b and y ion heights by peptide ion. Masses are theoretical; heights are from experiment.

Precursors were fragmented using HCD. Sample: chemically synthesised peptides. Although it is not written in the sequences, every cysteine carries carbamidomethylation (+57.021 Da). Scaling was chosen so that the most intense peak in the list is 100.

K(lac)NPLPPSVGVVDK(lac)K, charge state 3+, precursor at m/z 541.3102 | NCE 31
147.113  35 y1
263.155  2 b4++
281.166  1 y4++
311.682  15 b5++
315.166  44 b2
330.700  5 y5++
347.229  43 y2
359.211  4 y6++
403.724  8 b7++
408.745  2 y7++
412.219  20 b3
452.261  19 y8++
453.258  5 b8++
462.256  45 y3
481.769  7 b9++
500.787  2 y9++
525.303  100 b4
531.303  5 b10++
549.314  21 y10++
561.324  38 y4
622.356  27 b5
660.393  12 y5
711.404  2 y13++
717.414  78 y6
719.409  4 b6
806.441  27 b7
816.483  10 y7
903.515  6 y8
905.509  5 b8
962.531  10 b9
1000.567  21 y9
1061.599  1 b10

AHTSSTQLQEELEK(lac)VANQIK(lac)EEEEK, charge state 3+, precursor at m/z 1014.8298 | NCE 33
147.113  64 y1
209.103  36 b2
276.155  32 y2
534.241  31 y4
663.283  60 y5
713.321  49 b7
826.405  50 b8
863.399  100 y6
954.464  38 b9
976.483  68 y7
1083.506  39 b10
1212.549  66 b11
1218.585  50 y9
1289.622  78 y10
1325.633  26 b12
1388.690  34 y11
1454.676  52 b13

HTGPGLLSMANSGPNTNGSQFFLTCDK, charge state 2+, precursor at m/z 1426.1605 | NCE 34
147.113  62 y1
239.114  94 b2
563.294  100 b6
676.378  79 b7
1166.562  36 b12
1223.584  34 b13
1417.642  28 y12
1434.679  27 b15

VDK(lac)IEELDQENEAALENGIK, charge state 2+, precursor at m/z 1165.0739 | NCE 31
147.113  8 y1
215.103  1 b2
260.197  3 y2
317.218  11 y3
415.219  100 b3
431.261  24 y4
528.303  18 b4
560.304  21 y5
636.304  1 b10++
657.345  12 b5
673.388  20 y6
744.425  20 y7
772.384  1 y14++
786.388  14 b6
793.365  1 b13++
815.462  15 y8
828.884  1 b14++
836.905  1 y15++
885.426  1 b15++
899.472  5 b7
944.505  6 y9
1014.499  3 b8
1035.479  1 b18++
1058.548  15 y10
1092.021  1 b19++
1115.540  1 y19++
1142.558  2 b9
1187.590  13 y11
1271.600  1 b10
1315.649  11 y12
1385.643  1 b11
1430.676  24 y13
1514.686  2 b12
1543.760  9 y14
1585.723  1 b13
1656.760  3 b14
1672.802  6 y15
1769.844  1 b15
1801.845  10 y16
1898.887  1 b16
1914.929  3 y17

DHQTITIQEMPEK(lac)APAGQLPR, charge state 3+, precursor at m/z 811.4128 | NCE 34
175.119  5 y1
253.093  9 b2
272.172  10 y2
298.145  1 b5++
348.669  2 b6++
369.716  11 y7++
381.152  9 b3
385.256  4 y3
469.241  1 b8++
482.199  12 b4
505.293  1 y9++
513.314  1 y4
533.762  4 b9++
569.814  1 y10++
570.336  11 y5
595.283  13 b5
618.341  13 y11++
641.373  9 y6
683.861  1 y12++
696.331  16 b6
738.426  100 y7
809.463  32 y8
937.474  10 b8
1009.579  19 y9
1066.516  22 b9
1138.621  9 y10
1197.557  10 b10
1235.674  66 y11
1366.715  4 y12
1423.652  2 b12
1495.757  2 y13
1623.768  1 b13
1623.816  1 y14
1694.805  1 b14

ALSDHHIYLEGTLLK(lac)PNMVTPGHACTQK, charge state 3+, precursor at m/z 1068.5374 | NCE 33
147.113  12 y1
376.219  15 y3
469.230  14 b8++
524.246  15 b5
525.772  20 b9++
590.293  45 b10++
618.804  29 b11++
661.305  90 b6
669.328  39 b12++
725.870  18 b13++
774.389  100 b7
801.367  28 y7
882.470  12 b15++
937.453  74 b8
1050.537  50 b9
1179.579  35 b10
1236.601  14 b11
1337.648  22 b12
1450.733  32 b13
1563.817  49 b14
1763.933  13 b15